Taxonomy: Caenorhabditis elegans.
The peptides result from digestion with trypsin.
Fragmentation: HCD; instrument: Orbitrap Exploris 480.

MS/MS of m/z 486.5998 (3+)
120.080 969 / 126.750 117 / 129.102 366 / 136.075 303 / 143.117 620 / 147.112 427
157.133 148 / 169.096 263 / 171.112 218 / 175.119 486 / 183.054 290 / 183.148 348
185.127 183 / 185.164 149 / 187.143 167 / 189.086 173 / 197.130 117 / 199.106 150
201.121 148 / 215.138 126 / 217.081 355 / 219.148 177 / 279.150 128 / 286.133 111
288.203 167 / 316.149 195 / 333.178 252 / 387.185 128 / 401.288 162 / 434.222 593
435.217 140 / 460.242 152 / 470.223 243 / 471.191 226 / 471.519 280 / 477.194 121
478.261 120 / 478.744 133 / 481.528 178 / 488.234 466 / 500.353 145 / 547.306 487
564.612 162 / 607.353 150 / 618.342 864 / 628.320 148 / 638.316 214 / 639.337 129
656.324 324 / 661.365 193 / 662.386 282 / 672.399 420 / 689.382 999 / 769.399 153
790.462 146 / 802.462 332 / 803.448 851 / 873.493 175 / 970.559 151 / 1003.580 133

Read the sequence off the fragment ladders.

Neutral mass 1456.778 Da (precursor m/z 486.5998, 3+).

y fragments, read from the C-terminus, starting with one water and one proton (19.018):
y1 147.112: +128.094 = K
y? 333.178: +186.066 = a gap that fits W, or A + D, or E + G (order open)
y? 434.222: +101.044 = T
y? 547.306: +113.084 = L/I
y? 618.342: +71.036 = A
y? 689.382: +71.040 = A
y? 802.462: +113.080 = L/I
y? 873.493: +71.031 = A
y? 970.559: +97.066 = P
Mass difference, last y ion to MH+: 487.23 = a gap of unknown composition

b series read N-terminus first; origin at a proton (1.007):
b2 217.081: +216.074 = a gap that fits D + T, or E + S (order open)
b3 316.149: +99.068 = V
b4 387.185: +71.036 = A
b5 488.234: +101.049 = T
b7 656.324: +168.090 = a gap that fits A + P (order open)
b8 769.399: +113.075 = L/I

That gives [gap 216.074]VATPALAALT[gap 186.066]K; these steps do not settle the rest. I and L are not distinguished.

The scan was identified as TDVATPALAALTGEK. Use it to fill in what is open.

Gap 216.074 -> TD (216.075)
Gap 186.066 -> GE (186.064)
The peptide's calculated mass is 1456.777 Da.

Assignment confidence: 99%
Annotation: 147.112 is y1 +K | 333.178 is y3 +GE | 434.222 is y4 +T | 547.306 is y5 +L | 618.342 is y6 +A | 689.382 is y7 +A | 802.462 is y8 +L | 873.493 is y9 +A | 970.559 is y10 +P | 217.081 is b2 +TD | 316.149 is b3 +V | 387.185 is b4 +A | 488.234 is b5 +T | 656.324 is b7 +PA | 769.399 is b8 +L | 129.102 is y1-18 | 470.223 is b5-18 | 638.316 is b7-18 | 189.086 is a2 | 460.242 is a5